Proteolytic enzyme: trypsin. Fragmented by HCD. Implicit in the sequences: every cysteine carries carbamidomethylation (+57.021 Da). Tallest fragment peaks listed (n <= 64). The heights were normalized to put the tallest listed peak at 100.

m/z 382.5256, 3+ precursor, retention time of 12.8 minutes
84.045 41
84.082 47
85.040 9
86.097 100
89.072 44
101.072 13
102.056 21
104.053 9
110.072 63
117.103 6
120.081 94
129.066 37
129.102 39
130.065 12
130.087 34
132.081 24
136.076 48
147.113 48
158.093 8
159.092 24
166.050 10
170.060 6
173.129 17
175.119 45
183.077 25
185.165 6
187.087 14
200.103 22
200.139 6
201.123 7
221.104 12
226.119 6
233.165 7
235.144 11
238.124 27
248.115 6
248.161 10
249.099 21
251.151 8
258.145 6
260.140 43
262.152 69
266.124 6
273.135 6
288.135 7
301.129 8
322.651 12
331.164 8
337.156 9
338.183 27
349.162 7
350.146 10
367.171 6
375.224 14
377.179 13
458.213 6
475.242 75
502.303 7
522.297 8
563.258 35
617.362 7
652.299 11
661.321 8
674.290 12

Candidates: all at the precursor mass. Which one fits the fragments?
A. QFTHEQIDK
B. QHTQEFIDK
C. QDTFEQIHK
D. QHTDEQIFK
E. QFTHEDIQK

Answer B: QHTQEFIDK. Looking at matched b and y ions, we get 3 for A, 6 for B, 1 for C, 3 for D and 2 for E.

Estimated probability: 0.99
Assignments:
imm. E-H2O: 84.05
imm. K-NH3: 84.08
imm. L/I: 86.10
a1: 101.07
imm. E: 102.06
imm. H: 110.07
imm. F: 120.08
y1-H2O: 129.10
y1-NH3: 130.09
y1: 147.11
b4 2+: 248.12
b2-NH3: 249.10
b2: 266.12
b3-H2O: 349.16
b3-NH3: 350.15
b3: 367.17
y3: 375.22
y4: 522.30